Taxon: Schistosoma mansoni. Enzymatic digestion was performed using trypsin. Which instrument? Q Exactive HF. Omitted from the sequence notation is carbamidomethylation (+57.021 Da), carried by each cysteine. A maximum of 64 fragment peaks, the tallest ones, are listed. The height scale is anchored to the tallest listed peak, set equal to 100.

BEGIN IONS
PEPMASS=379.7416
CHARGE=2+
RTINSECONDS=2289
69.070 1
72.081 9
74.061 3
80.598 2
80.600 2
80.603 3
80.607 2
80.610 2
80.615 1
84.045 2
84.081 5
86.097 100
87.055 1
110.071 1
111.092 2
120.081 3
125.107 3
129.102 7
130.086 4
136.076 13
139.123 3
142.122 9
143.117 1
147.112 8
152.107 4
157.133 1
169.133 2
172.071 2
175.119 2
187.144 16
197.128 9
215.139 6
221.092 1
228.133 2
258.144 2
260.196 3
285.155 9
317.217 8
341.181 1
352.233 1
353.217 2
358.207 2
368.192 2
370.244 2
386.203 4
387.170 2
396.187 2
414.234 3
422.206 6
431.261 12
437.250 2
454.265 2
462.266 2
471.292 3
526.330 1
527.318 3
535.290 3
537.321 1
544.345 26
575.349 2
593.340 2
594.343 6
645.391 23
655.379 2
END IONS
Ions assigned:
y1 +K	147.112
y2 +L	260.196
y3 +G	317.217
y4 +N	431.261
y5 +L	544.345
y6 +T	645.391
b2 +LT	215.139
y1-H2O	129.102
y1-NH3	130.086
y4-NH3	414.234
y5-NH3	527.318
b2-H2O	197.128
a2	187.144
internal NG	172.071
internal LN	228.133
internal LNG	285.155
internal TLNG	386.203
imm(T)	74.061
imm(K-NH3)	84.081
imm(L/I)	86.097
imm(N)	87.055
Leading candidate: LTLNGLK (prob. 0.99)
Modifications: none
Share of listed intensity explained: 68%
Bond coverage: 6 of 6
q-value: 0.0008
Precursor neutral mass: 757.469 Da